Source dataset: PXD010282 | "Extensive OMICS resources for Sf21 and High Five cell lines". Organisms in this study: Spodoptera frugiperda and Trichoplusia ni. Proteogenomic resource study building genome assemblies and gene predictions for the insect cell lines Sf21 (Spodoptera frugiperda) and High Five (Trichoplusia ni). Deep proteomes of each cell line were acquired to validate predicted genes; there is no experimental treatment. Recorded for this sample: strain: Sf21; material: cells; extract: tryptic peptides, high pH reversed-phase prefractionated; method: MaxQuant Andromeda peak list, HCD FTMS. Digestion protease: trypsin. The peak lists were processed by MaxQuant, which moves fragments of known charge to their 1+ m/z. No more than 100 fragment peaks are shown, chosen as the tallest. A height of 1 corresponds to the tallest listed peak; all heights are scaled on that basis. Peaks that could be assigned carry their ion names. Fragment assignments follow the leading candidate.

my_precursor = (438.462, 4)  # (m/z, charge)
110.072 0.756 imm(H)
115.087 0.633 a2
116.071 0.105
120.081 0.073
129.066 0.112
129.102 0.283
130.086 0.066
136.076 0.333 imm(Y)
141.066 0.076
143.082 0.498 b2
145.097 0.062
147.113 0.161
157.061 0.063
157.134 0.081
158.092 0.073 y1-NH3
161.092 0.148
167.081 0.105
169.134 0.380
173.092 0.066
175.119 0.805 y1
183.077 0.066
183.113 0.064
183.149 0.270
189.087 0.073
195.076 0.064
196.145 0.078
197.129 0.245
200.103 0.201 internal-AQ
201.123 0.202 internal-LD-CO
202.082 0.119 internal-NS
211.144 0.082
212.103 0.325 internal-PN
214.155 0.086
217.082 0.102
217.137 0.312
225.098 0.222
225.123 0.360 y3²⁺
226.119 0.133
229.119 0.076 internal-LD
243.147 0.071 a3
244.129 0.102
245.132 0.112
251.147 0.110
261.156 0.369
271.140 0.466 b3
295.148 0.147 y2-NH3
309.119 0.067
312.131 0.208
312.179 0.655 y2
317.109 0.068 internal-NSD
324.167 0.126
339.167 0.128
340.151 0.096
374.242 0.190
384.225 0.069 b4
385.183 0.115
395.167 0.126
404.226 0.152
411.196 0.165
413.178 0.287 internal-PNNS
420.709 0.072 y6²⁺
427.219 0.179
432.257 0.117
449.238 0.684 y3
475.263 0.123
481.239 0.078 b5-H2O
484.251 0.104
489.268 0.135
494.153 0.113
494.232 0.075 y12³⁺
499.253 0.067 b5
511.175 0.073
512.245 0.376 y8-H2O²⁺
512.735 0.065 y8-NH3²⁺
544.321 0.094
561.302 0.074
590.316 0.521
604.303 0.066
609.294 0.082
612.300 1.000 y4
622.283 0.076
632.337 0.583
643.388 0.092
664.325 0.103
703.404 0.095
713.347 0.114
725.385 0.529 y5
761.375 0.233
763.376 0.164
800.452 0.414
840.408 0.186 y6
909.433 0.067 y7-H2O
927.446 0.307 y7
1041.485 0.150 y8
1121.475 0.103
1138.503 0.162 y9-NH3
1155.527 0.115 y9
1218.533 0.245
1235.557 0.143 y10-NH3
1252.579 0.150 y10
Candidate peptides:
#1 AAQLDPNNSDIYHHR | high
Mods: none
Elemental formula: C74H111N25O25
Matched intensity: 52%
Bond coverage: 13 of 14
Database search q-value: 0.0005